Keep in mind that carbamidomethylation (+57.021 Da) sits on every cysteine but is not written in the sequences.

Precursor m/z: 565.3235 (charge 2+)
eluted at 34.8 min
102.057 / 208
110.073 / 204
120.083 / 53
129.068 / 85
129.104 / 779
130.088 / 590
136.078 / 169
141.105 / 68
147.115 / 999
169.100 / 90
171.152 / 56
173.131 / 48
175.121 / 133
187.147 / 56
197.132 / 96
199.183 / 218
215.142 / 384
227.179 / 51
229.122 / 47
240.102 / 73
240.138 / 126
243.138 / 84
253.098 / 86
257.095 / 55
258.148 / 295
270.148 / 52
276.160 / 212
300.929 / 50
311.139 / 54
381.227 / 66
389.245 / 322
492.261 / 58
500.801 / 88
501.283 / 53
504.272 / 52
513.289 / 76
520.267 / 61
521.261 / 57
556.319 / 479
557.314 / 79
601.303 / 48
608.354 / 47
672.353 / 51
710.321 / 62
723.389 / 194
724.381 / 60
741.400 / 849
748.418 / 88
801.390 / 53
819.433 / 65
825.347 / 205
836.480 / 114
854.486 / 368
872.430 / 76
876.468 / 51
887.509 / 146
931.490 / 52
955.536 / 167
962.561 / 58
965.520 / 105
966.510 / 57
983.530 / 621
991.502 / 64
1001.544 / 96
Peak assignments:
102.057 a1
129.104 y1-H2O
130.088 y1-NH3
147.115 y1
215.142 a2
229.122 int. LD
243.138 b2
258.148 y2-H2O
276.160 y2
389.245 y3
500.801 y8++
504.272 y4
513.289 b4
556.319 precursor-H2O++
723.389 b6-H2O
741.400 b6
836.480 b7-H2O
854.486 b7
887.509 y7
955.536 a8
965.520 b8-H2O
966.510 b8-NH3
983.530 b8
Suggested sequence: EINRLDLEK (prob. 0.99)
Mods: none | Share of listed intensity explained: 69% | Bond coverage: 7 of 8 | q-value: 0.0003 | Protein: Thymidylate kinase (tmk, A0A1D2KF56) | Position in protein: 155-163 | Protein's organism: Brochothrix thermosphacta | Precursor neutral mass: 1128.632 Da | Order taken from the database: N3-R4

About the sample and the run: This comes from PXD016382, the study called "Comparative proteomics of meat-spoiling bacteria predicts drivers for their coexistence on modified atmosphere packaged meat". Conditions of this sample: material: bacterial cells; medium: meat simulation medium; time: exponential growth phase. The digesting enzyme was trypsin. Acquisition: HCD on Q Exactive HF-X.